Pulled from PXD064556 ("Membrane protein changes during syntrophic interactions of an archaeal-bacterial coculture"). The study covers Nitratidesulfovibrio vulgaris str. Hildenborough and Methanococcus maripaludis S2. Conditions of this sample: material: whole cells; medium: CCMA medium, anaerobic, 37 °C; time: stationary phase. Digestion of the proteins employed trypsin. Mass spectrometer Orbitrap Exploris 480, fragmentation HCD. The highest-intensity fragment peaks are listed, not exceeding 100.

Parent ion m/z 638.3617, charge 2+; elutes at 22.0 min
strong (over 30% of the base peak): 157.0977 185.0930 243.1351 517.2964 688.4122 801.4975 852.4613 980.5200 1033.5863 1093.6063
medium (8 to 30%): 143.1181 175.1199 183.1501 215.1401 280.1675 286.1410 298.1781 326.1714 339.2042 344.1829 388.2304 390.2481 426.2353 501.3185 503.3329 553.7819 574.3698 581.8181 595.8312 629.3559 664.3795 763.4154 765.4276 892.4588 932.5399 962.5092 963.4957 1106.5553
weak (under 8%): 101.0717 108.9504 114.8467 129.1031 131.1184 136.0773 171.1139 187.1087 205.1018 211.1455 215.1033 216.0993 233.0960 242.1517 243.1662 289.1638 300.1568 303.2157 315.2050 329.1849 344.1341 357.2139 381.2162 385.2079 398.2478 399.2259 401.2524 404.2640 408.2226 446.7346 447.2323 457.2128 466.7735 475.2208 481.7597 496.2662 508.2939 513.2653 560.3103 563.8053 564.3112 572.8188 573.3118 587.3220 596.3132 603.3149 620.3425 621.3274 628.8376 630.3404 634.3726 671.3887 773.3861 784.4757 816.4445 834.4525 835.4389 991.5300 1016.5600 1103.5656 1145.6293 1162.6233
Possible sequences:
- LETMINAISKR | 0.99
Calculated mass: 1274.7017 Da
Precursor error: +5.6 ppm
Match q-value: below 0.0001
Protein: ABC transporter ATP-binding protein (MMP1168, Q6LY25)
Peak identities:
ion	m/z
y1	175.1199
a2	215.1401
b2	243.1351
y2	303.2157
b3-18	326.1714
b3	344.1829
y3	390.2481
y7^2	401.2524
a4	447.2323
b4-18	457.2128
y8^2	466.7735
b4	475.2208
y4	503.3329
y9-18^2	508.2939
y9^2	517.2964
y10-18^2	572.8188
y5	574.3698
y10^2	581.8181
p-18^2	629.3559
y6-17	671.3887
y6	688.4122
b7	773.3861
y7-17	784.4757
y7	801.4975
y8	932.5399
y9-17	1016.5600
y9	1033.5863
y10	1162.6233
Likely also present: SPIQSTYLVNR (2+), giving b2 185.0930, y2 289.1638, b3 298.1781, y3 388.2304, b4 426.2353, y4 501.3185, b5 513.2653, y5 664.3795, y6 765.4276, y7 852.4613, y8 980.5200, y9 1093.6063